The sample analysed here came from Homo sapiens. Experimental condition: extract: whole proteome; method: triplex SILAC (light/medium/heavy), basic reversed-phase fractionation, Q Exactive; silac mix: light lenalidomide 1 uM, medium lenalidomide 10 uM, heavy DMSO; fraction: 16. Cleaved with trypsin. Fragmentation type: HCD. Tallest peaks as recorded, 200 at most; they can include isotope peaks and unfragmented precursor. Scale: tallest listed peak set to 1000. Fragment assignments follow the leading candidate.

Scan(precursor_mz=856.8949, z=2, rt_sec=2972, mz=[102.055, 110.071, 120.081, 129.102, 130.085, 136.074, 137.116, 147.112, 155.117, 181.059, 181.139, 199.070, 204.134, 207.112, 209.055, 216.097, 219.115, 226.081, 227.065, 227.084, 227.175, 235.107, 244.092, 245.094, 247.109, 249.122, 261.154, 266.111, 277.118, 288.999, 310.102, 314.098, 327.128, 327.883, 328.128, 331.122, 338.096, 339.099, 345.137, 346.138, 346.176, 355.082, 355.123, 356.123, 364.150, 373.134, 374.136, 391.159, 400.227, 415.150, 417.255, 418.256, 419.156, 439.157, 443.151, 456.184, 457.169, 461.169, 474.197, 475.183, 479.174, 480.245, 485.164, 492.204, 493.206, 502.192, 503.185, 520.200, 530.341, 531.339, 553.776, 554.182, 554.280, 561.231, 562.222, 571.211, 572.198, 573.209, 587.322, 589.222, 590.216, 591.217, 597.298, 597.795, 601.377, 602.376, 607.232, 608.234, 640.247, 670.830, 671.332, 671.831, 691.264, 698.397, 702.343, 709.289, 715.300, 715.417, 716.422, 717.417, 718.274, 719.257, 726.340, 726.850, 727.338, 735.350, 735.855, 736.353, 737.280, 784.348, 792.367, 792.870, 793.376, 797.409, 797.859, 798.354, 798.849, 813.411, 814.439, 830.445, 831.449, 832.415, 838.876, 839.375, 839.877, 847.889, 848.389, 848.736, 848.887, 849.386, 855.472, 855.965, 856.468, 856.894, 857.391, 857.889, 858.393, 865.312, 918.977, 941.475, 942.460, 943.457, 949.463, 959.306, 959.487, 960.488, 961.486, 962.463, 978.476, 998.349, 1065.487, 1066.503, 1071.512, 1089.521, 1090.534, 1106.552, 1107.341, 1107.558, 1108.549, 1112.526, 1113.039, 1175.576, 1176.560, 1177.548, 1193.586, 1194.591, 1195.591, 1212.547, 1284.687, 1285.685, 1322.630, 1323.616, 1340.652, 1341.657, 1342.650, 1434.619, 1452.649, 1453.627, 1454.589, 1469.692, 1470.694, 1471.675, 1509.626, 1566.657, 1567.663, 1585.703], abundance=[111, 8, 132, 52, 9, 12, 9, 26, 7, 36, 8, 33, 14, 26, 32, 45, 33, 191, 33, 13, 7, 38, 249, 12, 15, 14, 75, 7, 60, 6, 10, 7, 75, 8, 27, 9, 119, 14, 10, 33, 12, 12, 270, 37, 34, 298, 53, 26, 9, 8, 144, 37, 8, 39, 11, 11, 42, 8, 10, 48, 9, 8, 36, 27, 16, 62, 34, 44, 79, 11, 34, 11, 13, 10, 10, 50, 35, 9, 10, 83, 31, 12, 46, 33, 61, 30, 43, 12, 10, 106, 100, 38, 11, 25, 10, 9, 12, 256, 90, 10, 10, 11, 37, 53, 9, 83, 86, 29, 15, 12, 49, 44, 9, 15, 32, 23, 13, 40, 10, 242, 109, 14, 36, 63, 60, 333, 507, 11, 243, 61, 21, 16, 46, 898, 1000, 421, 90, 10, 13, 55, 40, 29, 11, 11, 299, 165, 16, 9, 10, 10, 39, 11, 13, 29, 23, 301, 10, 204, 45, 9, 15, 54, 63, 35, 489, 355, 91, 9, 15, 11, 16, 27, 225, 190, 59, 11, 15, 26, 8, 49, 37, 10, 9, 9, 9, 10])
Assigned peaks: y1 (147.112), y2 (204.134), y3 (261.154), y4 (417.255), y5 (530.341), y6 (601.377), y7 (715.417), y8 (830.445), y9 (959.487), y9++ (480.245), y10 (1106.552), y10++ (553.776), y11 (1193.586), y11++ (597.298), y12 (1340.652), y12++ (670.830), y13 (1469.692), y13++ (735.350), y14++ (792.367), b2 (244.092), b3 (373.134), b4 (520.200), b5 (607.232), b12 (1452.649), b14 (1566.657), y1-H2O (129.102), y1-NH3 (130.085), y4-NH3 (400.227), y7-NH3 (698.397), y8-NH3 (813.411), y9-H2O (941.475), y9-NH3 (942.460), y10-NH3 (1089.521), y11-H2O (1175.576), y11-NH3 (1176.560), y12-H2O (1322.630), y12-NH3 (1323.616), y13-H2O++ (726.340), b2-H2O (226.081), b2-NH3 (227.065), b3-H2O (355.123), b4-H2O (502.192), b5-H2O (589.222), b6-NH3 (737.280), b12-H2O (1434.619), a1 (102.055), a2 (216.097), a3 (345.137), a4 (492.204), precursor-H2O++ (847.889), precursor-NH3++ (848.389), precursor++ (856.894), internal FS-CO (207.112), internal FS (235.107), internal EF-CO (249.122), internal EF (277.118), internal EFS-H2O (346.138), internal EFS (364.150), internal NEF (391.159), internal SFED (479.174), Imm-F (120.081), b2-H2O isotope (227.084), b2 isotope (245.094), b3-H2O isotope (356.123), b3 isotope (374.136), y4 isotope (418.256), a4 isotope (493.206), y10++ isotope (554.280), y11++ isotope (597.795), y6 isotope (602.376), b5 isotope (608.234), y12++ isotope (671.332), y12++ 2nd isotope (671.831), y7 isotope (716.422), y13++ isotope (735.855), y13++ 2nd isotope (736.353), y14++ isotope (792.870), y14++ 2nd isotope (793.376), y8 isotope (831.449), precursor-NH3++ isotope (848.887), precursor-NH3++ 2nd isotope (849.386), precursor++ isotope (857.391), precursor++ 2nd isotope (857.889), precursor++ 3rd isotope (858.393), y9-NH3 isotope (943.457), y9 isotope (960.488), y9 2nd isotope (961.486), y10-NH3 isotope (1090.534), y10 isotope (1107.558), y11 isotope (1194.591), y11 2nd isotope (1195.591), y12 isotope (1341.657), y12 2nd isotope (1342.650), y13 isotope (1470.694), b14 isotope (1567.663)
Peptide candidates:
#1 ENEFSFEDNAIRGGK [secure, 99%]
Modifications: none; Monoisotopic mass: 1711.7802 Da; Share of listed intensity explained: 85%; Bonds covered: 14 of 14; Protein's organism: Homo sapiens